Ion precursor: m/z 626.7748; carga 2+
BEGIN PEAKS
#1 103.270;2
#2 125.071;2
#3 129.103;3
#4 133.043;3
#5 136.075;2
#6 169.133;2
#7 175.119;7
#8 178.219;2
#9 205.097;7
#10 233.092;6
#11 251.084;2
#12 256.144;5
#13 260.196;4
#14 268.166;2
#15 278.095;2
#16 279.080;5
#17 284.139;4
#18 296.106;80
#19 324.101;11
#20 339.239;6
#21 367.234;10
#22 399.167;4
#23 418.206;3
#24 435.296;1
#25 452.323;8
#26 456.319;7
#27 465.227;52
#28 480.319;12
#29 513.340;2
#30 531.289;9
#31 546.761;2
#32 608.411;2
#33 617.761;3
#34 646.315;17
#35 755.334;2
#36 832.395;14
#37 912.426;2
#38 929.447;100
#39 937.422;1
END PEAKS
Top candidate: C[Carbamidomethyl]YPWDLQDR - very strong, 99%
Modifications: carbamidomethylation on C1
Formula: C55H77N15O17S
Precursor error: +0.6 ppm
Intensity explained: 78%
Bond coverage: 7 of 8
Identified fragments:
- y7, 929.447
- a2, 296.106
- y7++, 465.227
- y5, 646.315
- y6, 832.395
- b2, 324.101
- y4, 531.289
- y1, 175.119
- int. PW-CO, 256.144
- int. PW, 284.139
- int. PWD, 399.167
- a1, 133.043
- y3, 418.206
- y8++, 546.761
- imm. Y, 136.075
- y7-NH3, 912.426
- int. PWDLQD, 755.334

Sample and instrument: Conditions of this sample: run type: standard; material: synthetic tryptic peptide pool. Measured on Orbitrap Fusion ETD (HCD). No biological sample was used; the peptides were synthesised.